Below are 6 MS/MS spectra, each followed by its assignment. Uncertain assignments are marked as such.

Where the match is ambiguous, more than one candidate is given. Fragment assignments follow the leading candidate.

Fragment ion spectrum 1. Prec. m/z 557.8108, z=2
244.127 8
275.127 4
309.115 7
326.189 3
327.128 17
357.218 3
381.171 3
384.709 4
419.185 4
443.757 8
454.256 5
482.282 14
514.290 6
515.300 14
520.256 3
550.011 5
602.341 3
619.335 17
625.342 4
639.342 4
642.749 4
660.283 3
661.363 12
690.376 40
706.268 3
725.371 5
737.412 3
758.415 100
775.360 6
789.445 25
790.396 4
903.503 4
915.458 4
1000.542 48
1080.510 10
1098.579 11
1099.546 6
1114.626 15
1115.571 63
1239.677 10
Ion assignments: none
Top hit: unknown

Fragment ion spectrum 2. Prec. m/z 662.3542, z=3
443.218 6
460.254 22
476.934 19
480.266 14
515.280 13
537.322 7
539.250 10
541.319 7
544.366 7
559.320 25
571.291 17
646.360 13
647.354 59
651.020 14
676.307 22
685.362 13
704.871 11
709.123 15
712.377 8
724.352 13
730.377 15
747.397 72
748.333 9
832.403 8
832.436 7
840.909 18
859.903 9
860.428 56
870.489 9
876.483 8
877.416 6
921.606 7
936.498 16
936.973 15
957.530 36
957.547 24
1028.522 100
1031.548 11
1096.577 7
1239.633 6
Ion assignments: none
Top hit: no confident match

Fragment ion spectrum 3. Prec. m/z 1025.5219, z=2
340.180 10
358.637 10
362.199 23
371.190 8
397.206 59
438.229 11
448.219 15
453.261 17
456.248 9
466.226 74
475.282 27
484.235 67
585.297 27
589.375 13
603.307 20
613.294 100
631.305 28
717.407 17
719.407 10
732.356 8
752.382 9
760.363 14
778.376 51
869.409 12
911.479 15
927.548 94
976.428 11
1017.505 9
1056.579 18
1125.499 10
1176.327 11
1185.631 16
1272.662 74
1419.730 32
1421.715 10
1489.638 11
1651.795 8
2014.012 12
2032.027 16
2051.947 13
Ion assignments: none
Top hit: unassigned

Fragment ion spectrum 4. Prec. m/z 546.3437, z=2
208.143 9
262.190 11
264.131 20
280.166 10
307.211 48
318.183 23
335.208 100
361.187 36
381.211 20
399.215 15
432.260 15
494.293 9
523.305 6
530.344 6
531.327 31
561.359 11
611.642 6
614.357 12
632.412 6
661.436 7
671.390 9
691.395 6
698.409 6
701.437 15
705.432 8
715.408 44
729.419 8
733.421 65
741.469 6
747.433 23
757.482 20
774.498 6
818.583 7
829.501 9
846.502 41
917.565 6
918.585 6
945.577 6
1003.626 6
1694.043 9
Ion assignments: none
Top hit: unidentified

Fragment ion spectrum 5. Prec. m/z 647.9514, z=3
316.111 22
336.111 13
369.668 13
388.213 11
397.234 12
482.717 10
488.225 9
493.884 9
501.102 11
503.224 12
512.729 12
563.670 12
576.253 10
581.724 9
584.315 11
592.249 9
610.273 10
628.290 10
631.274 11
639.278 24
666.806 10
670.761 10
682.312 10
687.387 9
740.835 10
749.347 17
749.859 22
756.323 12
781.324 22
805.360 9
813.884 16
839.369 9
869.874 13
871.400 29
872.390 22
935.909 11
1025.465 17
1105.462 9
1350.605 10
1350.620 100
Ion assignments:
  1350.605 y(14)
  592.249 b(6)
  631.274 b(7)-H2O
Top hit: GVFC[+57.0215]AGGC[+57.0215]PVTLSSSGTGMP 60%

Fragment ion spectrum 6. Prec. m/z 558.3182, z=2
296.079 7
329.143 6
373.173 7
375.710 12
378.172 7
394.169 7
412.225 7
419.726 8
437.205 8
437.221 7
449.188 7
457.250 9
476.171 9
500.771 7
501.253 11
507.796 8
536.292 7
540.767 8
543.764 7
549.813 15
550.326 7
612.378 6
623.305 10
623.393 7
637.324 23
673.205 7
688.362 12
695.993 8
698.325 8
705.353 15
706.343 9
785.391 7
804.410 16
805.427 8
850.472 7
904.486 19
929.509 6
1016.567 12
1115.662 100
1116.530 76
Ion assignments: none
Top hit: unassigned

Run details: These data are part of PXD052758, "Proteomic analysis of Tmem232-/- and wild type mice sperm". This one is from Mus musculus. Proteins were cut into peptides with trypsin. Tandem mass spectra were obtained on timsTOF Pro. Fragments with a clear isotope pattern were recalculated as singly charged ions.